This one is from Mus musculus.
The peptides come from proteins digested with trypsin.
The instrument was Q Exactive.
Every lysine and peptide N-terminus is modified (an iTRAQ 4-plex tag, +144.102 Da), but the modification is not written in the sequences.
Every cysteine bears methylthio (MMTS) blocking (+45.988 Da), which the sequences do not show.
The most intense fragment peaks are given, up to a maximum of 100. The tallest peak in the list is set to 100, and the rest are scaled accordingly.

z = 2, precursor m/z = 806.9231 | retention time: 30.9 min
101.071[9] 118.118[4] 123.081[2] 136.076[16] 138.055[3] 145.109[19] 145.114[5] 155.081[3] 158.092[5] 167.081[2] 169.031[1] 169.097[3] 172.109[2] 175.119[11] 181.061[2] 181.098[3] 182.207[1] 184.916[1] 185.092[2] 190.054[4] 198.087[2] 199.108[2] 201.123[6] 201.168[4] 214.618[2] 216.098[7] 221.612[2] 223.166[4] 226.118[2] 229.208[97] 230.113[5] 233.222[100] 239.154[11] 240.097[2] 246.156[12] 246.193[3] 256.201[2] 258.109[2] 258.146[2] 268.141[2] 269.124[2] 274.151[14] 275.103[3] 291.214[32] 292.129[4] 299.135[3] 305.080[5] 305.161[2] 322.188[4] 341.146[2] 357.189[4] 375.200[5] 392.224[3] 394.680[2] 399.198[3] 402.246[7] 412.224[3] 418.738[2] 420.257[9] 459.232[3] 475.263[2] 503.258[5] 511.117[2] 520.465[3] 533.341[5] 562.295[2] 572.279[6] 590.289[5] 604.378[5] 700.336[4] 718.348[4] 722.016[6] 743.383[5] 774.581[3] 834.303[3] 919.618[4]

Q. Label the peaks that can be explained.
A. y1 +K = 291.214, y2 +E = 420.257, y3 +L = 533.341, y4 +A = 604.378, b1 +E = 274.151, b2 +T = 375.200, b3 +Q = 503.258, b4 +S = 590.289, b5 +Q = 718.348, y2-H2O = 402.246, b2-H2O = 357.189, b4-H2O = 572.279, b5-H2O = 700.336, a1 = 246.156, a3 = 475.263, a4 = 562.295, immonium Q = 101.071, immonium Y = 136.076, whole tag = 145.109

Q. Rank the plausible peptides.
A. ETQSQYQALEK - 0.99

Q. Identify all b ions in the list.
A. b1, b2, b3, b4 and b5.

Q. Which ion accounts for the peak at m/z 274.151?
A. m/z 274.151 corresponds to b1, i.e. the first residue (E), charge 1+.